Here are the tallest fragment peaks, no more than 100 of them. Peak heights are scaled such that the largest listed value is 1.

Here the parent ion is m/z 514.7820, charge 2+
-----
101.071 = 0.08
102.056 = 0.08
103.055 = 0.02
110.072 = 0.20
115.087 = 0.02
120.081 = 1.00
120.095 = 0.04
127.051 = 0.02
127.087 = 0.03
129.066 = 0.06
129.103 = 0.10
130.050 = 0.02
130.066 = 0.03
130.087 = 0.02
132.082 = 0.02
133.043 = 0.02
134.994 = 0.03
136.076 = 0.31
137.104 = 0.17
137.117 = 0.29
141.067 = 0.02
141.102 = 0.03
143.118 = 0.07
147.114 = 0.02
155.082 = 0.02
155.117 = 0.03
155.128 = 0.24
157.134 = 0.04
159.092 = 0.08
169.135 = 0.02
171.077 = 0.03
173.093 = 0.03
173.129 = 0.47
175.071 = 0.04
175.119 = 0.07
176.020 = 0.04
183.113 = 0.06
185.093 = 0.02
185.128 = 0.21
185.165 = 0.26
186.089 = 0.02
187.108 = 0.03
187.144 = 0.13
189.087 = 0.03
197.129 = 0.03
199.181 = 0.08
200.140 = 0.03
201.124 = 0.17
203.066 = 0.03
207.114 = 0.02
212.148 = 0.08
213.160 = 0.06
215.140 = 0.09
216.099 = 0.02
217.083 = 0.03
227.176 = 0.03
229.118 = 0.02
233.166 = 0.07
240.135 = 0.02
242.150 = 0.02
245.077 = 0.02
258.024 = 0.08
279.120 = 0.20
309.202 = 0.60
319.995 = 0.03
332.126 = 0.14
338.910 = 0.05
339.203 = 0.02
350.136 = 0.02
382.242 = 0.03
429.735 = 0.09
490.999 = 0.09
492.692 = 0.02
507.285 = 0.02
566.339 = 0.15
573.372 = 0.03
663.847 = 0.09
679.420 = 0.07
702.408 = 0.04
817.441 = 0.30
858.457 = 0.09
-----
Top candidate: DSFLGSIPGK[Label:13C(6)15N(2)]
Certainty: firm, 99%
Modifications: a heavy SILAC label on K10 | Elemental formula: C40[13C]6H73N9[15N]2O15 | Cleavages seen: 6 of 9 | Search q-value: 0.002 | Protein: Isoleucine--tRNA ligase, mitochondrial (IARS2, Q9NSE4)
Labelled peaks:
m/z 155.128: y1
m/z 212.148: y2
m/z 309.202: y3
m/z 566.339: y6
m/z 679.420: y7
m/z 203.066: b2
m/z 350.136: b3
m/z 137.117: y1-H2O
m/z 332.126: b3-H2O
m/z 175.071: a2
m/z 120.081: Imm-F

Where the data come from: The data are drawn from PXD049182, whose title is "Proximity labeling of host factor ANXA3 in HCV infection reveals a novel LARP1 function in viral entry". The sample: organism: Homo sapiens; hepatitis C virus; strain: Huh7.5; material: cell lysate streptavidin pull-down; extract: biotinylated proteins, streptavidin enrichment, in-gel trypsin digest. Digestion protease: trypsin. Acquired on Q Exactive with HCD.